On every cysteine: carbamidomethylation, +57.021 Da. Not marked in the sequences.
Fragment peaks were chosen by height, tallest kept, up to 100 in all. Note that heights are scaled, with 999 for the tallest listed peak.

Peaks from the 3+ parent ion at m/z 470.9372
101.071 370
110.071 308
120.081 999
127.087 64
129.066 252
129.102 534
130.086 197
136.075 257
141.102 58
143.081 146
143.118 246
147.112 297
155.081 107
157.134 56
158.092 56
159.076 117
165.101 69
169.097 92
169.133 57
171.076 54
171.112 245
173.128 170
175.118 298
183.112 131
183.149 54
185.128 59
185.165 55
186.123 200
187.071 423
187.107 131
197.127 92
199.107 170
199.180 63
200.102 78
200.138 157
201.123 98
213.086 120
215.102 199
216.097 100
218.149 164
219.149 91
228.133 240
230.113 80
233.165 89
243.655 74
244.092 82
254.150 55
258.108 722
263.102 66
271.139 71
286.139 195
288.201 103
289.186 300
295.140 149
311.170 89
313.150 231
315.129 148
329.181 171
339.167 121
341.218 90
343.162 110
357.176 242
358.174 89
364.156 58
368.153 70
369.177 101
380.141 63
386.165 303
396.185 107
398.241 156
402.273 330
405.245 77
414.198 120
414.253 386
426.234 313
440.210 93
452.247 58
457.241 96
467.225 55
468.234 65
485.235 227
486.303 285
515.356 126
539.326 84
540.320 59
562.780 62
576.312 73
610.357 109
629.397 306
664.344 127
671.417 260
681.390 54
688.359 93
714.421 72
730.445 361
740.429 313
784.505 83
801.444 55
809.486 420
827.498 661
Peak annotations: y1 147.112; y2 218.149; y3 289.186; y4 402.273; y5 515.356; y6 629.397; y7 730.445; y8 827.498; y8++ 414.253; b2 129.066; b3 228.133; b4 343.162; b5 414.198; b6 485.235; y1-H2O 129.102; y1-NH3 130.086; y2-NH3 201.123; y8-H2O 809.486; y8-H2O++ 405.245; b5-H2O 396.185; b6-H2O 467.225; a2 101.071; a3 200.138; a6 457.241; DAA internal 258.108; AVD internal 286.139; PTN-H2O internal 295.140; TNI-H2O internal 311.170; PTN internal 313.150; TNI internal 329.181; NII internal 341.218; AVDA internal 357.176; PTNI internal 426.234; PTNIIA internal 610.357
Candidate: GAVDAAVPTNIIAAK
Estimated confidence: confident
Modifications: none | Chemical formula: C62H107N17O20 | Calculated monoisotopic mass: 1409.7878 Da | Explained intensity: 48% | Cleavages seen: 13 of 14 | Protein match: V-type proton ATPase subunit H (Atp6v1h, Q8BVE3) | Organism: Mus musculus | Precursor neutral mass: 1409.790 Da | Order not fixed by the main ion series: G1-A2

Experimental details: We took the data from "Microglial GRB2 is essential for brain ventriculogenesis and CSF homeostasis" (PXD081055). The origin of the sample is Mus musculus. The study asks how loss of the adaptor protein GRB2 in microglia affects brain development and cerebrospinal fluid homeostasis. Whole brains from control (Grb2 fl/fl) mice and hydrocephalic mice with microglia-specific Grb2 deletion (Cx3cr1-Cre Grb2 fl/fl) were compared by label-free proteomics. Sample details: material: whole brain; genotype: microglia-specific Grb2 knockout (Cx3cr1-Cre Grb2 fl/fl); health: hydrocephalus. Proteins were subjected to digestion with trypsin. Measured on Q Exactive Plus (HCD).